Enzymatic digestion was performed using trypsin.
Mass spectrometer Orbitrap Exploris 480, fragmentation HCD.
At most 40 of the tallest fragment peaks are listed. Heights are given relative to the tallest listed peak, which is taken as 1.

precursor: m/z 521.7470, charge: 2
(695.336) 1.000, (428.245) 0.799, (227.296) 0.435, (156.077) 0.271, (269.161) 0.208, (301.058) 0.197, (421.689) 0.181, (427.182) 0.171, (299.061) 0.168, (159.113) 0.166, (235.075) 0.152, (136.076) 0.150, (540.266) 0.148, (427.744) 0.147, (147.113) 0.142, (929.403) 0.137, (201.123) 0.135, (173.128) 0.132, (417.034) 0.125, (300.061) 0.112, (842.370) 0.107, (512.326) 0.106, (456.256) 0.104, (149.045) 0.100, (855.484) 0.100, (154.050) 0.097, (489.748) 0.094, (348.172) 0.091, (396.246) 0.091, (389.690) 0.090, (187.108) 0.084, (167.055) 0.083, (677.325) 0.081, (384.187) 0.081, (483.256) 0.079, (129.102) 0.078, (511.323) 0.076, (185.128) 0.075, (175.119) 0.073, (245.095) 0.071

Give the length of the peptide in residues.
9 amino acid residues.

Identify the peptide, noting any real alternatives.
ISM(+15.99)PDVDLH (confident, 99%)

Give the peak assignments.
- y1+, 156.077
- y2+, 269.161
- y3+, 384.187
- y4+, 483.256
- y6+, 695.336
- y6++, 348.172
- y7+, 842.370
- y7++, 421.689
- y8+, 929.403
- b2+, 201.123
- y6-H2O+, 677.325
- y7-CH4SO++, 389.690
- a2+, 173.128
- prec-CH4SO++, 489.748
- internal PDVD, 427.182
- internal PDVDL, 540.266

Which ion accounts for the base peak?
At m/z 695.336 the ion is y6+, which denotes the last 6 residues (PDVDLH), charge 1+.